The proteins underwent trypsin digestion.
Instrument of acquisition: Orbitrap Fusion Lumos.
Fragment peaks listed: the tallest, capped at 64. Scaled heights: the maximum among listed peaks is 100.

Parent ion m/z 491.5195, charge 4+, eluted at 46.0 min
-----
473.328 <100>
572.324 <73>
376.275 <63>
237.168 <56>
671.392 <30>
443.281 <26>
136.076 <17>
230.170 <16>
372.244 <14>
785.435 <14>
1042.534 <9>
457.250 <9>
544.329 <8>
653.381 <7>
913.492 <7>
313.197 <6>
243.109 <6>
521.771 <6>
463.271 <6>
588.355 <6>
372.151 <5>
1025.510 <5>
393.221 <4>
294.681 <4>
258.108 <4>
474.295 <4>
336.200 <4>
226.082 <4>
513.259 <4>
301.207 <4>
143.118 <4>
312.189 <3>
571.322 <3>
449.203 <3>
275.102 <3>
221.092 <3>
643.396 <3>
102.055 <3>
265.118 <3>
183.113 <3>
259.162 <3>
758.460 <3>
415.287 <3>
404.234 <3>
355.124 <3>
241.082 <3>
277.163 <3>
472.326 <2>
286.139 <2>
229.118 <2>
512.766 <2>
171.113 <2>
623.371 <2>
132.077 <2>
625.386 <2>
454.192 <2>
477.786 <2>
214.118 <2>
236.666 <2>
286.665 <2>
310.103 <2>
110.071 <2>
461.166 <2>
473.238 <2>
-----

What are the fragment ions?
y1+ 376.275, y2+ 473.328, y2++ 237.168, y3+ 588.355, y3++ 294.681, y5+ 758.460, b1+ 301.207, b2+ 372.244, b3+ 443.281, b4+ 572.324, b5+ 671.392, b6+ 785.435, b7+ 913.492, b8+ 1042.534, b5-H2O+ 653.381, b8-NH3+ 1025.510, a3+ 415.287, a4+ 544.329, a5+ 643.396, int. GL-CO 143.118, int. GL 171.113, int. VN 214.118, int. YG 221.092, int. EV 229.118, int. NQ 243.109, int. QE 258.108, int. GLD 286.139, int. NQE 372.151, int. YGLD 449.203, E immonium 102.055, Y immonium 136.076, cleaved tag 230.170

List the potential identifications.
{"[TMT6plex]-AAAEVNQEYGLDPK[TMT6plex]": "99%"}

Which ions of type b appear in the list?
b1, b2, b3, b4, b5, b6, b7 and b8.

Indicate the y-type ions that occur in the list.
y1, y2, y3 and y5.

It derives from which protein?
Fumarate hydratase, mitochondrial (Fh, P97807), residues 99 to 112.

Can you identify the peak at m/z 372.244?
At m/z 372.244: b2+, corresponding to the first 2 residues (AA), charge 1+.